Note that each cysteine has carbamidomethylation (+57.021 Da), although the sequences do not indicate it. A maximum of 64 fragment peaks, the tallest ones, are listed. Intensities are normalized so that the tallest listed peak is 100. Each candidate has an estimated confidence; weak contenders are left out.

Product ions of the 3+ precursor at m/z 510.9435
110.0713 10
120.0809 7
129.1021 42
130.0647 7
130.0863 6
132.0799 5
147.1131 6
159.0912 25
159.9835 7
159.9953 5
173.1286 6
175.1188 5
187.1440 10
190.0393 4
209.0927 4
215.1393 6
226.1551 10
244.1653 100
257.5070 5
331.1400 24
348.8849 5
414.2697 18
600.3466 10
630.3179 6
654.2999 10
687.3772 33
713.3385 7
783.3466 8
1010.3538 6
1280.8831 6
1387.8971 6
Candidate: VDKDTATLSWGLPK
Confidence: 90%
Modified residues: none | Calculated monoisotopic mass: 1529.8090 Da | Precursor error: -0.2 ppm | Backbone bonds with an ion: 6 of 13 | Protein match: Neural cell adhesion molecule L1-like protein (CHL1, O00533) | Location: 927-940 | Precursor neutral mass: 1529.809 Da
Annotation: {"244.17": "y2", "129.10": "y1-H2O", "687.38": "y6", "159.09": "imm W", "331.14": "internal SWG", "414.27": "y4", "226.16": "y2-H2O", "187.14": "internal TL-CO", "600.35": "y5", "713.34": "b7-H2O", "147.11": "y1", "215.14": "internal TL", "630.32": "b6", "130.09": "y1-NH3"}

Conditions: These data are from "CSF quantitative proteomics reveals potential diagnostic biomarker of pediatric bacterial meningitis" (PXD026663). Sample: Homo sapiens. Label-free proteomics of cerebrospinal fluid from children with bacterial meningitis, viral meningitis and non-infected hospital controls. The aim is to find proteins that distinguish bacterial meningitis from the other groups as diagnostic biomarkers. Recorded for this sample: material: cerebrospinal fluid. Proteolytic enzyme: trypsin. The instrument was Q Exactive. The software merged each recognised isotope cluster into one peak at charge 1.